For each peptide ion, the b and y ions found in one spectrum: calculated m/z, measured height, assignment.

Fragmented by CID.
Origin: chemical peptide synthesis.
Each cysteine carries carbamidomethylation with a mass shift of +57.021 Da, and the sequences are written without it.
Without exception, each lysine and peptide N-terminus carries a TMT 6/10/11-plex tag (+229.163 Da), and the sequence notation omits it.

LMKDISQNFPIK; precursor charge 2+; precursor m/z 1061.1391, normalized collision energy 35
343.254|3 (b1)
376.276|34 (y1)
474.295|4 (b2)
489.360|4 (y2)
586.413|80 (y3)
637.881|2 (b7^2+)
694.902|17 (b8^2+)
733.481|24 (y4)
768.436|20 (b9^2+)
816.963|8 (b10^2+)
824.495|7 (y10^2+)
831.553|16 (b3)
847.524|15 (y5)
873.505|8 (b11^2+)
890.016|20 (y11^2+)
946.580|100 (b4)
975.582|10 (y6)
1062.615|1 (y7)
1146.696|10 (b6)
1175.699|49 (y8)
1274.754|14 (b7)
1290.725|17 (y9)
1388.797|34 (b8)
1535.866|67 (b9)
1632.918|3 (b10)
1647.983|5 (y10)
1746.002|26 (b11)
1779.024|5 (y11)

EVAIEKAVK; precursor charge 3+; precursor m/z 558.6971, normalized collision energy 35
188.642|3 (y1^2+)
359.213|42 (b1)
376.276|44 (y1)
452.323|67 (y4^2+)
458.281|23 (b2)
475.344|21 (y2)
516.845|25 (y5^2+)
529.318|24 (b3)
546.381|26 (y3)
564.855|17 (b6^2+)
573.387|18 (y6^2+)
600.374|35 (b7^2+)
608.905|75 (y7^2+)
642.402|20 (b4)
649.908|35 (b8^2+)
658.439|100 (y8^2+)
771.445|32 (b5)
903.639|3 (y4)
1032.682|3 (y5)
1128.703|1 (b6)
1145.766|1 (y6)
1298.808|2 (b8)

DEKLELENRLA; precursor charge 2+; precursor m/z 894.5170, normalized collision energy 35
345.197|8 (b1)
359.240|1 (y3)
473.283|25 (y4)
474.240|9 (b2)
537.316|5 (b5^2+)
593.858|3 (b6^2+)
602.326|3 (y5)
657.901|12 (y9^2+)
658.379|13 (b7^2+)
715.410|36 (y6)
722.422|100 (y10^2+)
793.451|32 (b9^2+)
831.498|8 (b3)
844.452|6 (y7)
849.993|25 (b10^2+)
944.582|7 (b4)
957.536|7 (y8)
1073.624|24 (b5)
1186.708|6 (b6)
1314.794|7 (y9)
1315.751|28 (b7)
1429.794|3 (b8)
1443.837|7 (y10)

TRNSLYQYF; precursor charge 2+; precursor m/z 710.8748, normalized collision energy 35
329.150|9 (y2)
344.701|3 (b4^2+)
401.243|3 (b5^2+)
457.208|2 (y3)
482.774|13 (b6^2+)
487.319|2 (b2)
545.769|10 (y8^2+)
546.804|89 (b7^2+)
601.362|3 (b3)
620.271|9 (y4)
628.335|100 (b8^2+)
688.394|24 (b4)
801.478|8 (b5)
820.388|3 (y6)
934.430|2 (y7)
964.541|20 (b6)
1090.532|2 (y8)
1092.600|25 (b7)
1255.663|2 (b8)

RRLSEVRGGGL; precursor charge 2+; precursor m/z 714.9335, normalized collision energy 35
230.137|2 (y5^2+)
344.193|24 (y7^2+)
386.271|15 (b1)
436.269|5 (b5^2+)
459.267|5 (y5)
485.803|7 (b6^2+)
522.301|15 (y10^2+)
542.372|71 (b2)
558.336|100 (y6)
563.854|44 (b7^2+)
592.365|10 (b8^2+)
620.875|12 (b9^2+)
649.386|90 (b10^2+)
655.456|15 (b3)
687.378|20 (y7)
742.489|12 (b4)
774.410|10 (y8)
871.531|29 (b5)
887.495|22 (y9)
970.600|5 (b6)
1043.596|27 (y10)

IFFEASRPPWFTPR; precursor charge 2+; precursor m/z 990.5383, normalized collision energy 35
343.254|12 (b1)
373.219|3 (y3)
490.323|17 (b2)
520.288|3 (y4)
528.791|5 (y8^2+)
607.825|6 (y10^2+)
637.391|14 (b3)
637.858|5 (b9^2+)
672.346|2 (y11^2+)
730.898|2 (b10^2+)
745.881|5 (y12^2+)
766.434|38 (b4)
803.420|5 (y6)
804.432|8 (b11^2+)
819.415|6 (y13^2+)
837.471|15 (b5)
854.956|32 (b12^2+)
900.473|100 (y7)
903.482|20 (b13^2+)
924.503|14 (b6)
1056.574|2 (y8)
1080.604|60 (b7)
1143.606|3 (y9)
1214.643|18 (y10)
1343.686|3 (y11)
1460.789|5 (b10)
1490.754|2 (y12)
1607.857|5 (b11)
1637.822|3 (y13)
1708.905|6 (b12)
1805.958|6 (b13)

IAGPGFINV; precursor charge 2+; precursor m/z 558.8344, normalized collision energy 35
232.129|35 (y2)
343.254|71 (b1)
345.213|22 (y3)
414.291|31 (b2)
471.313|15 (b3)
492.282|17 (y4)
549.303|93 (y5)
625.387|6 (b5)
646.356|6 (y6)
703.377|15 (y7)
772.456|66 (b6)
774.414|15 (y8)
885.540|100 (b7)
999.582|4 (b8)